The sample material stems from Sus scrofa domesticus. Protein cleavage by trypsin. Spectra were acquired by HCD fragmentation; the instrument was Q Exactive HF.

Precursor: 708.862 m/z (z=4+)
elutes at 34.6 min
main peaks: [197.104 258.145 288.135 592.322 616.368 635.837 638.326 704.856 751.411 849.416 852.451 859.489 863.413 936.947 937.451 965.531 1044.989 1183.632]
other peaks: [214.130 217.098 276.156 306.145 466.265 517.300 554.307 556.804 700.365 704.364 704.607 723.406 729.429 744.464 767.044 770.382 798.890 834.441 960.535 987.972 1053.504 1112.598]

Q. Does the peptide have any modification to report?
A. No reportable modification.

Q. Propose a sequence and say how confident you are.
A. GRPTPEITWSREEGEFTDKVQIEK
Posterior probability: 99%

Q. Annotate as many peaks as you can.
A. b2-NH3+ (197.104), b2+ (214.130), y2-H2O+ (258.145), y2+ (276.156), int TW (288.135), y4+ (517.300), y9++ (554.307), y5+ (616.368), b6+ (638.326), p-H2O++++ (704.364), p-NH3++++ (704.607), p-NH3++++ isotope (704.856), y6+ (744.464), b7+ (751.411), b13++ (770.382), b14++ (798.890), b8-H2O+ (834.441), b8+ (852.451), y7+ (859.489), b15++ (863.413), b16++ (936.947), b16++ isotope (937.451), y8+ (960.535), b18++ (1044.989)

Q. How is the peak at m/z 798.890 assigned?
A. The annotation at m/z 798.890 is b14++, which stands for the first 14 residues (GRPTPEITWSREEG), charge 2+.

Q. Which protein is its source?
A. Titin (A0A480SN35), residues 18825 to 18848 (shared; other genes: 19).